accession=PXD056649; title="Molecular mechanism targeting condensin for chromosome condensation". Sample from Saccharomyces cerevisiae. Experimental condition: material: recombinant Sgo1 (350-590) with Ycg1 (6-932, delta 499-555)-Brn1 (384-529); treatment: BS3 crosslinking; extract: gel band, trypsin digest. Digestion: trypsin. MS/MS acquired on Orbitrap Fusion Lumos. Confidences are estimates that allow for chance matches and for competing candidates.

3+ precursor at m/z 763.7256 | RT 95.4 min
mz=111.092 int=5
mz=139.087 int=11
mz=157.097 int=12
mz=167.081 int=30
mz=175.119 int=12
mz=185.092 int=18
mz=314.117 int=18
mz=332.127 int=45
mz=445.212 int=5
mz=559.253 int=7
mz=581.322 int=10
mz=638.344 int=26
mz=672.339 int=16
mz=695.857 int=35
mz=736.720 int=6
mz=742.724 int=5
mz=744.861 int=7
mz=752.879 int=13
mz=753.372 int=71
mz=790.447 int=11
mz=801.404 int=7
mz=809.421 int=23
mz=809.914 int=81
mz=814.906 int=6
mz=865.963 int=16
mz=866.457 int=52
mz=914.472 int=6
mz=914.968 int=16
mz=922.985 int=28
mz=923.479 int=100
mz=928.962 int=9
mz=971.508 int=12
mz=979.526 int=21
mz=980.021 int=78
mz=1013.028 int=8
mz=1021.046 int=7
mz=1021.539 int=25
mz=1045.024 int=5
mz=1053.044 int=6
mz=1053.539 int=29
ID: (+42.01)-AAM(+15.99)LNLINDNNTRPYILER
Reliability: highly likely
Modified residues: acetylation on the N-terminus and oxidation on M3; Monoisotopic mass: 2288.1583 Da; Precursor mass error: -1.5 ppm; Explained intensity: 41%; Bond coverage: 11 of 18; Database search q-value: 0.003; From protein: Condensin complex subunit 3 (YCG1, Q06680); Protein's organism: Saccharomyces cerevisiae; Order not fixed by the main ion series: A1-A2, N11-R13, P14-E18
Annotation: 157.097 a(2), 167.081 b(2)-H2O, 175.119 y(1), 185.092 b(2), 314.117 b(3)-H2O, 332.127 b(3), 445.212 b(4), 559.253 b(5), 581.322 y(9)^2+, 638.344 y(10)^2+, 672.339 b(6), 695.857 y(11)^2+, 752.879 y(12)^2+, 790.447 y(6), 809.421 y(13)^2+, 865.963 y(14)^2+, 914.472 y(15)-NH3^2+, 922.985 y(15)^2+, 979.526 y(16)^2+, 1021.046 y(17)-CH4SO^2+, 1053.044 y(17)^2+